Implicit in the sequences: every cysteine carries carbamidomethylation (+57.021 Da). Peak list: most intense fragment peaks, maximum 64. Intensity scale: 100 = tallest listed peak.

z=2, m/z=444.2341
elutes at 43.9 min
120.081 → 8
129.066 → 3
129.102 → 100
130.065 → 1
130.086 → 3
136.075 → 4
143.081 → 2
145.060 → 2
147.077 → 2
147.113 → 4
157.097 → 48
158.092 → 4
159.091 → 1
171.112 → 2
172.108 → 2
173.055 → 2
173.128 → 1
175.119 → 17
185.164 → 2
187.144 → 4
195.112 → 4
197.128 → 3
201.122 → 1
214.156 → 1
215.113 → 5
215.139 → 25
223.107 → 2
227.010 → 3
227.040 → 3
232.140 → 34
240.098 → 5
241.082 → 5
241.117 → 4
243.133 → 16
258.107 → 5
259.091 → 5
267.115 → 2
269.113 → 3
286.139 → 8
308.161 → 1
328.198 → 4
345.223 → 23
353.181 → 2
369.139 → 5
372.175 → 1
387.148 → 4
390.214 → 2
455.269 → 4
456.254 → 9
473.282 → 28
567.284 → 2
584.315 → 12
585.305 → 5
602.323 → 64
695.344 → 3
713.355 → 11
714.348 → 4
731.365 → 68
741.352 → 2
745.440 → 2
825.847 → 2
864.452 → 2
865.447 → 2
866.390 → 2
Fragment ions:
| m/z | ion |
|---|---|
| 175.119 | y1 +R |
| 232.140 | y2 +G |
| 345.223 | y3 +L |
| 473.282 | y4 +Q |
| 602.323 | y5 +E |
| 731.365 | y6 +E |
| 157.097 | b1 +[+43.0058]-L |
| 286.139 | b2 +E |
| 158.092 | y1-NH3 |
| 215.113 | y2-NH3 |
| 328.198 | y3-NH3 |
| 455.269 | y4-H2O |
| 456.254 | y4-NH3 |
| 584.315 | y5-H2O |
| 129.102 | a1 |
| 171.112 | int. LG |
| 240.098 | int. EQ-H2O |
| 241.082 | int. EE-H2O |
| 258.107 | int. EQ |
| 259.091 | int. EE |
| 369.139 | int. EEQ-H2O |
| 387.148 | int. EEQ |
Suggested sequence: [+43.0058]-LEEQLGR
Match confidence: fairly high, 85%
Next best: none found
Calculated monoisotopic mass: 886.4508 Da
Precursor error: +3.2 ppm
Intensity explained: 75%
Bond coverage: 6 of 6
Order taken from the database: none

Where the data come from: Taxon: Homo sapiens. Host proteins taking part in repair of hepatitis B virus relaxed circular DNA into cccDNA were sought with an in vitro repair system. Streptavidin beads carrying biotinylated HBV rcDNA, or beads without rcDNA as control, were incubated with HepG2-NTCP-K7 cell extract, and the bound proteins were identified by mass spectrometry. Conditions of this sample: strain: HepG2-NTCP-K7; material: cell extract; time: 5 min; extract: streptavidin bead pull-down, urea elution. Digest: trypsin. Run on Orbitrap Exploris 480, fragmented with HCD.